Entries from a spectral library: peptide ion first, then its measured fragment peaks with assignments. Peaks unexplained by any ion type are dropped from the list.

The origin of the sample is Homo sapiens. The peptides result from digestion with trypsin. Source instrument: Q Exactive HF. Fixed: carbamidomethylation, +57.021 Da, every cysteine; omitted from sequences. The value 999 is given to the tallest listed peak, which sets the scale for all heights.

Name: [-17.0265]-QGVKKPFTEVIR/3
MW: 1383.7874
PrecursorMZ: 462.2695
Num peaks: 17
120.081 602 imm. F
158.092 89 y1-NH3
175.119 698 y1
240.135 103 a3
257.198 68 int(KK)
271.175 97 y2-NH3
288.202 297 y2
387.270 585 y3
431.246 118 y7^2+
456.269 459 p-H2O^3+
495.288 78 y8^2+
498.309 82 y4-H2O
516.313 792 y4
524.317 258 b5
617.362 999 y5
764.424 251 y6
861.483 134 y7
Confidence: 99%